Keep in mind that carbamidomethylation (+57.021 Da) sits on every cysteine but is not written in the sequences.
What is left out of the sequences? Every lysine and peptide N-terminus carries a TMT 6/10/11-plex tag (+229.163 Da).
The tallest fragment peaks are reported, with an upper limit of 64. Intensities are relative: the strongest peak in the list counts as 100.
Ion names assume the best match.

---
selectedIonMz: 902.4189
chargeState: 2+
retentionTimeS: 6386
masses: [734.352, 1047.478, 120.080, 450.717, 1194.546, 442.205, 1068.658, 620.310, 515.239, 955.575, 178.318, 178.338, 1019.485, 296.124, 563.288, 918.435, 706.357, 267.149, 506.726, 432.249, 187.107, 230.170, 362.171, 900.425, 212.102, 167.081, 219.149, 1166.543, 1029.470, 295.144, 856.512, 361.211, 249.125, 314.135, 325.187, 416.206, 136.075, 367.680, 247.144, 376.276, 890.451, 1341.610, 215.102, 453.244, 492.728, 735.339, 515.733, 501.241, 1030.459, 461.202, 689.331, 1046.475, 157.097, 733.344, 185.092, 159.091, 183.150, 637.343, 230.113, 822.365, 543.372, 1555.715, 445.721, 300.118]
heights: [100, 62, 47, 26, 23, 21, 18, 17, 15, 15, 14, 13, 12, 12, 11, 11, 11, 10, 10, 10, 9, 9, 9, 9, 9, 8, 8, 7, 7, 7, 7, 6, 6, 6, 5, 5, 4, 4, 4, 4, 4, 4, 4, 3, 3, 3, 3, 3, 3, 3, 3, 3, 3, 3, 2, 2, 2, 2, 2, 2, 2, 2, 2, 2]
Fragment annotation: y(2) (249.125) | b(1) (361.211) | b(2) (432.249) | b(3) (563.288) | b(4) (620.310) | b(5) (734.352) | b(7) (918.435) | b(8) (1047.478) | b(9) (1194.546) | b(10) (1341.610) | b(12) (1555.715) | b(7)-H2O (900.425) | b(8)-H2O (1029.470) | b(8)-NH3 (1030.459) | a(5) (706.357) | a(8) (1019.485) | internal-PS-CO (157.097) | internal-PS-H2O (167.081) | internal-PS (185.092) | internal-VD-CO (187.107) | internal-NP (212.102) | internal-VD (215.102) | internal-FV-CO (219.149) | internal-FV (247.144) | internal-FF-CO (267.149) | internal-FF (295.144) | internal-PSE-H2O (296.124) | internal-PSE (314.135) | internal-FVD (362.171) | internal-PSEF (461.202) | imm. F (120.080) | tag ion (230.170)
Candidates:
#1 MAMGNPSEFFVDVM 0.99
Modified residues: only the fixed ones; Elemental formula: C77[13C]4H123N16[15N]O23S3; Mass error: -0.7 ppm; Intensity explained: 67%; Cleavages seen: 10 of 13; Measured neutral mass: 1802.823 Da

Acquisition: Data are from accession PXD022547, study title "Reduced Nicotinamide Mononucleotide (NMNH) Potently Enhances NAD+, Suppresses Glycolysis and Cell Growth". The sample derives from Homo sapiens. Sample conditions: material: cultured cells. Digestion of the proteins employed trypsin. Instrument: Orbitrap Fusion Lumos (fragmentation by HCD).